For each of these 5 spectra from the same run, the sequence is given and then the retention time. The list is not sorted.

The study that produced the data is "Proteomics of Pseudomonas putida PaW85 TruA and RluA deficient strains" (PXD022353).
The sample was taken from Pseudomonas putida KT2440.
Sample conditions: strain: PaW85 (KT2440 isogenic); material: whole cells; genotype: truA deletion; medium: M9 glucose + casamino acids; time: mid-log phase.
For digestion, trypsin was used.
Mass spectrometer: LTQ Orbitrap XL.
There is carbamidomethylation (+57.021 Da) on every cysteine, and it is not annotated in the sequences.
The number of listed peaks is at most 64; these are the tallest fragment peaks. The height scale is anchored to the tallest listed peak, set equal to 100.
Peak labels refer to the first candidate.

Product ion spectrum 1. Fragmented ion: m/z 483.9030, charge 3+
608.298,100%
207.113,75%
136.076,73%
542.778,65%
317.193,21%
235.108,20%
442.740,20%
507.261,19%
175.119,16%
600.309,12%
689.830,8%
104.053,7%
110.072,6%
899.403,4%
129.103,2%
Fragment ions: 175.12 y1 +R | 317.19 y3 +AA | 600.31 y6 +PAD | 442.74 y8(2+) +QR | 507.26 y9(2+) +E | 542.78 y10(2+) +A | 608.30 y11(2+) +M | 689.83 y12(2+) +Y | 235.11 b2 +AY | 207.11 a2 | 104.05 immonium M | 136.08 immonium Y
Leading candidate: AYMAEQRPADAAR (prob. 0.99)
Eluted at 47.4 min

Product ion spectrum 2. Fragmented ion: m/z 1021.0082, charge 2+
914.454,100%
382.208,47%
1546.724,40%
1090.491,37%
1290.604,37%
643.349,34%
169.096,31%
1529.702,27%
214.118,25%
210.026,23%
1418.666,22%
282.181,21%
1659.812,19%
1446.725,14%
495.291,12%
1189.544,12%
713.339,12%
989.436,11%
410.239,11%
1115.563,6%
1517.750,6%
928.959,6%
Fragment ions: 713.34 y6 | 989.44 y8 +FE | 1090.49 y9 +T | 1290.60 y11 +TV | 1418.67 y12 +Q | 1546.72 y13 +Q | 1659.81 y14 +I | 914.45 y16(2+) +PA | 214.12 b2 +VN | 382.21 b4 +PA | 495.29 b5 +I | 1529.70 y13-NH3 | 169.10 int(PA) | 282.18 int(PAI) | 410.24 int(PAIQ)
Leading candidate: VNPAIQQTVTFEHADGWK (prob. 0.99)
Eluted at 142.0 min

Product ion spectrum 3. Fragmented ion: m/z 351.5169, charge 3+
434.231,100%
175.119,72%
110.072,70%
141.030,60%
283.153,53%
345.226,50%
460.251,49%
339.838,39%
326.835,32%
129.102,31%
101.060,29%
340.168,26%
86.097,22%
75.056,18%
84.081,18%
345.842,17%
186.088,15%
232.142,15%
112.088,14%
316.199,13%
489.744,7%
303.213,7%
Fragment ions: 175.12 y1 +R | 232.14 y2 +G | 345.23 y3 +L | 460.25 y4 +D | 434.23 y7(2+) +NRH | 186.09 b2 +GQ | 489.74 y8-NH3(2+) | 345.84 precursor-NH3(3+) | 86.10 immonium L/I | 110.07 immonium H | 112.09 immonium R-NH3
Leading candidate: GQNRHDLGR (prob. 0.99)
Eluted at 25.0 min

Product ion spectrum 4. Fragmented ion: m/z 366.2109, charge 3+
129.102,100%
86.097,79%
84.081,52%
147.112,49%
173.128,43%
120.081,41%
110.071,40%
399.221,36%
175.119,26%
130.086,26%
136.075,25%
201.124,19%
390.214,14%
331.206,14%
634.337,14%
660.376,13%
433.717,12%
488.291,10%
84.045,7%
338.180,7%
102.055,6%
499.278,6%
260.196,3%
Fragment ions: 147.11 y1 +K | 260.20 y2 +L | 488.29 y4 +PM | 660.38 y6 +TA | 399.22 y7(2+) +H | 499.28 y9(2+) +TV | 201.12 b2 +VT | 129.10 y1-H2O | 130.09 y1-NH3 | 390.21 y7-H2O(2+) | 173.13 a2 | 338.18 int(TVH) | 84.08 immonium K-NH3 | 86.10 immonium L/I | 110.07 immonium H
Leading candidate: VTVHTAPMLK (prob. 0.99)
Eluted at 67.8 min

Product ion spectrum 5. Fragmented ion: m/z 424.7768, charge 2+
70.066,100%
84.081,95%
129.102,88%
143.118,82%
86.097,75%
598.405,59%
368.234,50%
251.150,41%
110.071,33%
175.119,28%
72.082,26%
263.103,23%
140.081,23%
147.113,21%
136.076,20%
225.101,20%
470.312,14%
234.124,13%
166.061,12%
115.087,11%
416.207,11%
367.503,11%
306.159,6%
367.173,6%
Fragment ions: 175.12 y1 +R | 470.31 y4 +VPV | 598.41 y5 +K | 368.23 y6(2+) +H | 251.15 b2 +LH | 70.07 immonium P | 72.08 immonium V | 84.08 immonium K-NH3 | 86.10 immonium L/I | 110.07 immonium H
Leading candidate: LHKVPVR (prob. 0.98)
Eluted at 30.0 min